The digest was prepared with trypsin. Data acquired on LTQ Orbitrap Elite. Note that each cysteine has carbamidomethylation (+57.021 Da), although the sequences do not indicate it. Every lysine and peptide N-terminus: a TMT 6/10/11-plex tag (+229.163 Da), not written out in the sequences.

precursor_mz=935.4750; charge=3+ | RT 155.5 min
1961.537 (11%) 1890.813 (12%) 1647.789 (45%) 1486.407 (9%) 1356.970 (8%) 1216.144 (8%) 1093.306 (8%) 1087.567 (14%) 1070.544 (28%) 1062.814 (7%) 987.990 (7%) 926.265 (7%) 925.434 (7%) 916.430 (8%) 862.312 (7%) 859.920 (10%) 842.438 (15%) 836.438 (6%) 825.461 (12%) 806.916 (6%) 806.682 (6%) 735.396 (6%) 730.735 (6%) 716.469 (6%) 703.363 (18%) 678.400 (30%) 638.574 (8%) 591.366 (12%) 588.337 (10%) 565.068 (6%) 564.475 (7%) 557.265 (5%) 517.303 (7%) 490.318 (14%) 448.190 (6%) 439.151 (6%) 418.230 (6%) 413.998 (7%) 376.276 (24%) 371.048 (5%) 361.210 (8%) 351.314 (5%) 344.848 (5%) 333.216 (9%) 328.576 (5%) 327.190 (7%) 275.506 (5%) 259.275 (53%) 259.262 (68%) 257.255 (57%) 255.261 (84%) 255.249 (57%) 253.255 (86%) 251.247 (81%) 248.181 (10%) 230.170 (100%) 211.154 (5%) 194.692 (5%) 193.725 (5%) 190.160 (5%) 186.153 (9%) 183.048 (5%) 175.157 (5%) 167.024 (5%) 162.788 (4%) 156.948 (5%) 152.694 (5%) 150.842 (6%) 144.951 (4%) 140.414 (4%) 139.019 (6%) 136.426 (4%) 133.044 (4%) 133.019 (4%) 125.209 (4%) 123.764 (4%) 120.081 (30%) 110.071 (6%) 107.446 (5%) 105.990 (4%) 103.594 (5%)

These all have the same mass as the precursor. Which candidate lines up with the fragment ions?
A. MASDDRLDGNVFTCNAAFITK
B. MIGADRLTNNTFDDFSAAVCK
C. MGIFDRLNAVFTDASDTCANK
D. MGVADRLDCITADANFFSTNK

MGVADRLDCITADANFFSTNK, option D.

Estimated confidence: high, 99%
Fragment ions: {"376.276": "y1", "490.318": "y2", "591.366": "y3", "678.400": "y4", "825.461": "y5", "361.210": "b1", "418.230": "b2", "517.303": "b3", "588.337": "b4", "703.363": "b5", "1087.567": "b8", "1647.789": "b13", "859.920": "b14(2+)", "842.438": "b6-NH3", "1070.544": "b8-NH3", "333.216": "a1", "120.081": "immonium F", "133.044": "immonium C(cam)", "230.170": "tag ion"}